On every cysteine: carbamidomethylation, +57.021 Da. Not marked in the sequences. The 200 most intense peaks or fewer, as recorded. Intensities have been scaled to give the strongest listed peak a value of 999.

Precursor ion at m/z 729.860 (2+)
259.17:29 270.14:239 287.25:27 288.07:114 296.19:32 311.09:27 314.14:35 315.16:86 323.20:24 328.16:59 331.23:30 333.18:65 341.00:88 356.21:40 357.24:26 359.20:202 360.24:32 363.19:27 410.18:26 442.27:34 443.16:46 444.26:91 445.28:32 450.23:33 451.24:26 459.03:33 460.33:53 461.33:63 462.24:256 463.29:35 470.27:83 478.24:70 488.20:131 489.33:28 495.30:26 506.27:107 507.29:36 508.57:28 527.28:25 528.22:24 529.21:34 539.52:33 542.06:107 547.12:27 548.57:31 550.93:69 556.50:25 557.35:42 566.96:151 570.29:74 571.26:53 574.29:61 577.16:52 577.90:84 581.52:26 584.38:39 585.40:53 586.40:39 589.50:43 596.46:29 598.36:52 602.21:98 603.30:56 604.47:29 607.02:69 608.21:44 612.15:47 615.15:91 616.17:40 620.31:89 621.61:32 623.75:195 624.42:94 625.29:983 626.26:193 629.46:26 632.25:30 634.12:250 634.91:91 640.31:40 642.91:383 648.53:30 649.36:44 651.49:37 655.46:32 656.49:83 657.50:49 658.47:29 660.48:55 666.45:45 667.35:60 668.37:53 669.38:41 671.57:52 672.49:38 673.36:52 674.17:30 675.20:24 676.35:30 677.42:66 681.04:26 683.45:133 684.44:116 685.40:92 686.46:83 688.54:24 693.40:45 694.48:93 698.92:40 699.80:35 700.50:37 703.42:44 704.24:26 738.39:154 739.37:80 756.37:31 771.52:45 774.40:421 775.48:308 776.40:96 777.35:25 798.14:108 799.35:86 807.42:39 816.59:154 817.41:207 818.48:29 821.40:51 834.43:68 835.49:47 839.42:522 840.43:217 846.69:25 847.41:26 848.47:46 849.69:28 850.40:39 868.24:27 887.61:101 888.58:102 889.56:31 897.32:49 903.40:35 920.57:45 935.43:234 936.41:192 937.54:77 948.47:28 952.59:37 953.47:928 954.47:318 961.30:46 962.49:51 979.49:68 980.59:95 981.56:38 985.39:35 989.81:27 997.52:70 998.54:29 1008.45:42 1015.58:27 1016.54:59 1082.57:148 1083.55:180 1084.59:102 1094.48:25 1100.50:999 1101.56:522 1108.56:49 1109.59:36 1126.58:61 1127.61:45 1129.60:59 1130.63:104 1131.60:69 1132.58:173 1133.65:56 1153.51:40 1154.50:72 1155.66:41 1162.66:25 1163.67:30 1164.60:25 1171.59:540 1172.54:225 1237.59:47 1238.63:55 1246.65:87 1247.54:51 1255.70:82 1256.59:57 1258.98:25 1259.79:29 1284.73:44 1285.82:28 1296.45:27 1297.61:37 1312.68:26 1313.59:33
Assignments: 333.18 [y3 +EGK], 462.24 [y4 +E], 625.29 [y5 +Y], 738.39 [y6 +I], 839.42 [y7 +T], 953.47 [y8 +N], 1100.50 [y9 +F], 1171.59 [y10 +A], 642.91 [y11++ +L], 288.07 [b3 +SSL], 359.20 [b4 +A], 506.27 [b5 +F], 620.31 [b6 +N], 834.43 [b8 +TI], 997.52 [b9 +Y], 1126.58 [b10 +E], 1255.70 [b11 +E], 1312.68 [b12 +G], 315.16 [y3-H2O], 444.26 [y4-H2O], 821.40 [y7-H2O], 935.43 [y8-H2O], 1082.57 [y9-H2O], 1083.55 [y9-NH3], 270.14 [b3-H2O], 488.20 [b5-H2O], 602.21 [b6-H2O], 817.41 [b8-NH3], 979.49 [b9-H2O], 1108.56 [b10-H2O], 1237.59 [b11-H2O], 331.23 [a4], 478.24 [a5], 360.24 [b4 M+1], 463.29 [y4 M+1], 489.33 [b5-H2O M+1], 507.29 [b5 M+1], 626.26 [y5 M+1], 739.37 [y6 M+1], 818.48 [b8-NH3 M+1], 835.49 [b8 M+1], 840.43 [y7 M+1], 954.47 [y8 M+1], 998.54 [b9 M+1], 1084.59 [y9-NH3 M+1], 1101.56 [y9 M+1], 1127.61 [b10 M+1], 1172.54 [y10 M+1], 1256.59 [b11 M+1]
Possible identities:
  SSLAFNTIYEEGK - confident
Modified residues: none
Share of listed intensity explained: 52%
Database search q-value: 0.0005
From protein: UvrABC system protein A (uvrA, Q601B4)
Protein positions: 45-57
Taxon: Mesomycoplasma hyopneumoniae

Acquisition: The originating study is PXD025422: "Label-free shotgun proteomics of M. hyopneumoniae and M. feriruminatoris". The study's record names Mesomycoplasma hyopneumoniae 232 and Mycoplasma feriruminatoris. The sample: strain: 232; material: cells; medium: Hayflick medium without glucose with 0.5% sodium pyruvate; time: 48 h growth. Digested with trypsin. The peptide ions were fragmented by CID; the mass spectrometer was LTQ Orbitrap Velos. The fragment scans are low resolution (about ±0.5 m/z).